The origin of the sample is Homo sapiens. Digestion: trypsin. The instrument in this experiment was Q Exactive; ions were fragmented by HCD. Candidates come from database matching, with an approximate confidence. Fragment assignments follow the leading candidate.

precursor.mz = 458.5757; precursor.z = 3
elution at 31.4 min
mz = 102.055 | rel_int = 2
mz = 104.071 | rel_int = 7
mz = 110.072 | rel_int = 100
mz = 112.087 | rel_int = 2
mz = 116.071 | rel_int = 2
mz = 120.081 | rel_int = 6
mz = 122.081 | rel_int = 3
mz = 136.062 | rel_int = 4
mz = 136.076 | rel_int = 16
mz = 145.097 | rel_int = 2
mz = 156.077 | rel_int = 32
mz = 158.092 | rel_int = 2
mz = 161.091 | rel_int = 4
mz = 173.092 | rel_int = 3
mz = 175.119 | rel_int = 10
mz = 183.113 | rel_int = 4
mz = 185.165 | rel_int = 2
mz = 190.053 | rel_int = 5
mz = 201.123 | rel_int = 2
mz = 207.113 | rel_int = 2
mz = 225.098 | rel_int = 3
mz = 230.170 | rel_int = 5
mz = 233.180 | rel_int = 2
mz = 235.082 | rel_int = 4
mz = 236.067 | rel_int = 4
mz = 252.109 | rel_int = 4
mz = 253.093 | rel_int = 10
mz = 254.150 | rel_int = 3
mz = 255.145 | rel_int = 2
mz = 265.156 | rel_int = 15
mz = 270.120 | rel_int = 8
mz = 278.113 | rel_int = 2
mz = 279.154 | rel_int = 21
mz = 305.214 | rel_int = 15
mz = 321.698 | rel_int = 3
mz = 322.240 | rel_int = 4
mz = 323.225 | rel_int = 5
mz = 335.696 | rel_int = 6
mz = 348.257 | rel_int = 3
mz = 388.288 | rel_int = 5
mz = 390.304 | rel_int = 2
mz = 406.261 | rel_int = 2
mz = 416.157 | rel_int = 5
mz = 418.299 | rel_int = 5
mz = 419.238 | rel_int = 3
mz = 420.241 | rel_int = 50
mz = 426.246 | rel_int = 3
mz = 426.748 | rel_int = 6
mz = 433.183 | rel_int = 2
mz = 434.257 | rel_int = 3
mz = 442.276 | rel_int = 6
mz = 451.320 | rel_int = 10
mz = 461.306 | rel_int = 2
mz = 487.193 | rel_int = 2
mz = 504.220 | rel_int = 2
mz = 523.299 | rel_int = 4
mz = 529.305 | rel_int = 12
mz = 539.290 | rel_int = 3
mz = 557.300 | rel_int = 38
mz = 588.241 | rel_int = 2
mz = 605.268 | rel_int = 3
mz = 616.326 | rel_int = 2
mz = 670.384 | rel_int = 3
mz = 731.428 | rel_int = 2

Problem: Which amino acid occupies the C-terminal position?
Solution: The residue is histidine (H).

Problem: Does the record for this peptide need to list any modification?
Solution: Yes, it has a TMTpro tag on the N-terminus.

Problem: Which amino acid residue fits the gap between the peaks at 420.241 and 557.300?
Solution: The spacing of 137.059 matches histidine (H), whose residue mass is 137.059.

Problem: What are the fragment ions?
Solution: 156.077 (y1 +H); 270.120 (y2 +N); 433.183 (y3 +Y); 504.220 (y4 +A); 605.268 (y5 +T); 420.241 (b1 +[TMTpro]-D); 557.300 (b2 +H); 279.154 (b2^2); 670.384 (b3 +L); 335.696 (b3^2); 252.109 (y2-18); 253.093 (y2-17); 416.157 (y3-17); 487.193 (y4-17); 588.241 (y5-17); 539.290 (b2-18); 426.748 (b5-18^2); 529.305 (a2); 145.097 (internal-TA-28); 173.092 (internal-TA); 183.113 (internal-VT-18); 201.123 (internal-VT); 278.113 (internal-YN); 110.072 (imm. H); 136.076 (imm. Y); 305.214 (intact tag)

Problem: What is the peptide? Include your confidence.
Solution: [TMTpro]-DHLVTAYNH, probability 99%

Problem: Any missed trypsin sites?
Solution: No missed cleavages.

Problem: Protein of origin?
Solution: Peptidyl-prolyl cis-trans isomerase FKBP3 (FKBP3, Q00688), residues 57 to 65.

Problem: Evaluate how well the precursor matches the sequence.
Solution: Using the theoretical m/z of 458.5759, one obtains an error of -0.5 ppm.

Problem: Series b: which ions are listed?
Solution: b1, b2 and b3.